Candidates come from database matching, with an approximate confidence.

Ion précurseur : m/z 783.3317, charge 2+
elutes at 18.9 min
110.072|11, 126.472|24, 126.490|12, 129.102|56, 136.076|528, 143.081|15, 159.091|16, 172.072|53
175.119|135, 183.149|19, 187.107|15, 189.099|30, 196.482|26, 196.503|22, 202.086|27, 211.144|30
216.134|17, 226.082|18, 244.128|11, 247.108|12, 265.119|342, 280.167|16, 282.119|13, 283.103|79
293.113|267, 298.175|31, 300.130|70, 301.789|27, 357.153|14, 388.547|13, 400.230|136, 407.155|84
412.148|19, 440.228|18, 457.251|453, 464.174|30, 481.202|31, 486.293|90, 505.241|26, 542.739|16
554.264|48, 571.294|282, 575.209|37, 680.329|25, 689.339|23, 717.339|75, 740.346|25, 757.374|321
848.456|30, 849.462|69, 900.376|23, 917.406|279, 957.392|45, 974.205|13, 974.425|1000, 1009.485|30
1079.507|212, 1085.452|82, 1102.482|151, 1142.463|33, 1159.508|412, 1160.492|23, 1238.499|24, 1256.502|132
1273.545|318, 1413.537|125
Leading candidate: YENGQGC(+57.02)WNGPQR
Match confidence: 99%
Modified residues: carbamidomethylation on C7; Bond coverage: 10 of 12; Precursor neutral mass: 1564.649 Da; Stretches of unproven order: Y1-E2, P11-Q12
Peak annotations:
  974.425 y8+
  136.076 imm(Y)
  457.251 y4+
  1159.508 y10+
  265.119 a2+
  757.374 y6+
  1273.545 y11+
  571.294 y5+
  917.406 y7+
  293.113 b2+
  1102.482 y9+
  400.230 y3+
  175.119 y1+
  407.155 b3+
  1085.452 y9-NH3+
  300.130 int. NGQ
  172.072 int. NG
  554.264 y5-NH3+
  957.392 y8-NH3+
  575.209 b5-NH3+
  464.174 b4+
  740.346 y6-NH3+
  900.376 y7-NH3+
  440.228 y4-NH3+
  159.091 imm(W)
  357.153 int. NGQG

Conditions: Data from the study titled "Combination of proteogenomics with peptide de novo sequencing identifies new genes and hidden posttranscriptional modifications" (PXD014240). The sample originates from Sordaria macrospora. Experimental condition: strain: R19027 (wild type); genotype: wild type; genome: PRJNA391581; material: mycelium; time: 7 days; medium: BMM liquid medium; method: trypsin digestion, pH 8. Proteolysis was carried out with trypsin.